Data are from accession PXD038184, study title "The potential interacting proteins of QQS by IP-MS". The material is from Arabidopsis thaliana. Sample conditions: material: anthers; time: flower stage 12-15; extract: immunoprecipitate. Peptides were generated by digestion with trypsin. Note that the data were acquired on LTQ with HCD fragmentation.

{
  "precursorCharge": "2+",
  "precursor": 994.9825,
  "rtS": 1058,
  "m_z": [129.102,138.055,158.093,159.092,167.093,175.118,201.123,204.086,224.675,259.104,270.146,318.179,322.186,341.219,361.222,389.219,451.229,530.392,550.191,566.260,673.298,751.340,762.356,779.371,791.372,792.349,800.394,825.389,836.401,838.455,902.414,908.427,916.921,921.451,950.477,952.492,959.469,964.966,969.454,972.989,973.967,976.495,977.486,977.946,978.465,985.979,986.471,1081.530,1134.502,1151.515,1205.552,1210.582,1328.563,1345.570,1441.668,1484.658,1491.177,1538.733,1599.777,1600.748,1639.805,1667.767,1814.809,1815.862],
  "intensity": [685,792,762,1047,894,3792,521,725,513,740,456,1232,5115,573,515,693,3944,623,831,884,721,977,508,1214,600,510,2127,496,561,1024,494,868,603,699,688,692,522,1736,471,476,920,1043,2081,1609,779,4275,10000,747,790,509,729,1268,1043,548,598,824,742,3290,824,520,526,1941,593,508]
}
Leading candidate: FGLAVGVH[Carbamidomethyl]NEEGRDEFR
Estimated probability: 0.90
Modifications: carbamidomethylation on H8
Chemical formula: C86H129N27O28
Theoretical neutral mass: 1987.9500 Da
Share of listed intensity explained: 66%
Annotation: 175.12 [y1] | 322.19 [y2] | 451.23 [y3] | 566.26 [y4] | 779.37 [y6] | 908.43 [y7] | 1151.52 [y9] | 1345.57 [y10] | 673.30 [y10^2+] | 751.34 [y12^2+] | 1600.75 [y13] | 836.40 [y14^2+] | 921.45 [y16^2+] | 318.18 [b3] | 389.22 [b4] | 838.46 [b8] | 952.49 [b9] | 1081.53 [b10] | 1210.58 [b11] | 1538.73 [b14] | 1667.77 [b15] | 158.09 [y1-17] | 762.36 [y6-17] | 1134.50 [y9-17] | 1328.56 [y10-17] | 1484.66 [y12-17] | 792.35 [y13-17^2+] | 825.39 [b15-18^2+] | 361.22 [a4] | 985.98 [precursor-18^2+] | 986.47 [precursor-17^2+] | 341.22 [GLAV internal]